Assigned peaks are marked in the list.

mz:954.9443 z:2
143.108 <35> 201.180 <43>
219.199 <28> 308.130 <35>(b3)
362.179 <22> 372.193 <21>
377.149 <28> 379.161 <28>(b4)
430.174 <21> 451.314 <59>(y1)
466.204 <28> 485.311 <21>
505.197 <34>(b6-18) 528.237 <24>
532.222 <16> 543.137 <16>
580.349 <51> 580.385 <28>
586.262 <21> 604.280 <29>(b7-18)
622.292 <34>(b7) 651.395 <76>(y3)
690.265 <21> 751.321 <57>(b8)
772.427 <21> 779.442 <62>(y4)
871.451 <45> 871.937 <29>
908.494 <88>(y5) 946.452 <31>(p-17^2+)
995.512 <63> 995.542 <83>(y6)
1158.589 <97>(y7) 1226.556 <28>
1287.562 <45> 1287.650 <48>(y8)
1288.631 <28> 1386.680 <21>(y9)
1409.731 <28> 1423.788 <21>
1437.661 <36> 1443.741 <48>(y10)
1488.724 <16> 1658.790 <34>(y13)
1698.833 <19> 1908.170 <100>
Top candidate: SYGASGVEYSEQAEK[iTRAQ8plex] [0.99]
Backbone bonds with an ion: 12 of 14
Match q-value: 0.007
Measured neutral mass: 1907.874 Da

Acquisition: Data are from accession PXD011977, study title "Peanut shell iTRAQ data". The sample was taken from Arachis hypogaea. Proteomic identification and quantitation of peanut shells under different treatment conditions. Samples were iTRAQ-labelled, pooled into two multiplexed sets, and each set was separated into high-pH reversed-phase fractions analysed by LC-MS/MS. Sample details: run type: fraction series; material: shell; extract: high-pH reversed-phase peptide fraction; itraq channels: mixed treatment conditions. Proteolysis: trypsin. The instrument used was TripleTOF 5600.